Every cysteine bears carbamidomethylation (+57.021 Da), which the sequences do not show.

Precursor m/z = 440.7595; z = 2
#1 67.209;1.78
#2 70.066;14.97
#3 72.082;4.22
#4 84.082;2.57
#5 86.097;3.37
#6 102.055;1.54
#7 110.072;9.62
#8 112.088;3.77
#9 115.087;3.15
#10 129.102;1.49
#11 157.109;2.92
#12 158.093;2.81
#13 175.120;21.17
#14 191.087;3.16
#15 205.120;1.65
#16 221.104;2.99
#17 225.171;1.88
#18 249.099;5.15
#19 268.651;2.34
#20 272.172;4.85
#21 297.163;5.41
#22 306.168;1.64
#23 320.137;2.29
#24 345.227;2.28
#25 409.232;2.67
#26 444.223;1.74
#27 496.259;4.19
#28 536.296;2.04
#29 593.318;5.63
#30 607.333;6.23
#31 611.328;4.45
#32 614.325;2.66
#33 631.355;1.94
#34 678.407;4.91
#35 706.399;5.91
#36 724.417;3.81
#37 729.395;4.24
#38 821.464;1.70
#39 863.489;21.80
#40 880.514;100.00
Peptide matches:
1) RLHEAVR | secure, 98%
Elemental formula: C37H65N15O10
Monoisotopic mass: 879.5039 Da
Precursor mass error: +0.6 ppm
Matched intensity: 69%
Bond coverage: 5 of 6
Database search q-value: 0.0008
Protein match: NADH-quinone oxidoreductase subunit F (nqo4, A0ABY3Z4B7)
Residues: 146-152
Ion assignments:
175.120 y1
345.227 y3
611.328 y5
306.168 y5^2
724.417 y6
536.296 b4
268.651 b4^2
607.333 b5
706.399 b6
157.109 y1-18
158.093 y1-17
593.318 y5-18
297.163 y5-18^2
678.407 a6
880.514 prec
72.082 Imm-V
86.097 Imm-L/I
102.055 Imm-E
110.072 Imm-H
112.088 Imm-R-17

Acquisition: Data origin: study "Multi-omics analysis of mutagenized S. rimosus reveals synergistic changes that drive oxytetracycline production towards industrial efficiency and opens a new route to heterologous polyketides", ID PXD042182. Sample from Streptomyces rimosus subsp. rimosus. Experimental condition: material: cells. Protease: trypsin. These spectra were measured on Q Exactive HF. Fragments with a clear isotope pattern were recalculated as singly charged ions.